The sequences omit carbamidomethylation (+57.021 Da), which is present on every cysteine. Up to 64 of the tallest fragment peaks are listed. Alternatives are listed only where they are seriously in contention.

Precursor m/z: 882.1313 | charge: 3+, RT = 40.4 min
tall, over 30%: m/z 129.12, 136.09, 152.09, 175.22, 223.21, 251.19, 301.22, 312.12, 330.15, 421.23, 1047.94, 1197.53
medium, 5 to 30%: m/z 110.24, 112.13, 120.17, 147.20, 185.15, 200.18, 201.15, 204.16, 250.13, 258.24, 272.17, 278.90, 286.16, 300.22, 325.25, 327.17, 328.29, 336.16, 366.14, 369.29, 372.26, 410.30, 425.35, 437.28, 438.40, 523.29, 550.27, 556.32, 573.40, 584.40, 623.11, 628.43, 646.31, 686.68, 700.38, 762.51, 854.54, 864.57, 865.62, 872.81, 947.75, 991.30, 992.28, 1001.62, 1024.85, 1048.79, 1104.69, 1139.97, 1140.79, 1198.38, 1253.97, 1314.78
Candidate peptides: {"HLDALLSSGHNVVGVFTQPDRPAGR via the M+1 peak": "65%", "HLDALLSSGHN(+0.98)VVGVFTQPDRPAGR": "20%"}
Neutral mass: 2643.372 Da (M+1 peak)
Assigned peaks for the first candidate: 152.09 [y3(2+)], 1197.53 [y23(2+)], 251.19 [b2], 223.21 [a2], 175.22 [y1], 1047.94 [y20(2+)], 623.11 [b12(2+)], 556.32 [y5], 991.30 [y19(2+)], 1139.97 [y22(2+)], 366.14 [b3], 437.28 [b4], 278.90 [y5(2+)], 286.16 [y3-NH3], 947.75 [y18(2+)], 865.62 [b17-H2O(2+)], 120.17 [immonium F], 550.27 [b5], 700.38 [y13(2+)], 1253.97 [y24(2+)]

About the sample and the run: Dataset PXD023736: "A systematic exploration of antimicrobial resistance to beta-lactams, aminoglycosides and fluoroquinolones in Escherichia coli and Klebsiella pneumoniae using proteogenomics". The sample analysed here came from Escherichia coli. Overnight Mueller-Hinton II broth cultures pelleted; lysis in deoxycholate buffer with heat and sonication, reduction, alkylation, acetone precipitation, trypsin digestion; nano-LC C18 90-min gradient, Orbitrap Fusion Lumos DDA, HCD with ion trap MS/MS. Conditions of this sample: material: cell pellet; medium: Mueller-Hinton II broth; time: overnight culture. The proteins were cleaved with trypsin. Acquisition details: instrument Orbitrap Fusion Lumos, fragmentation HCD. Fragment masses are of low resolution, good to about 0.5 m/z.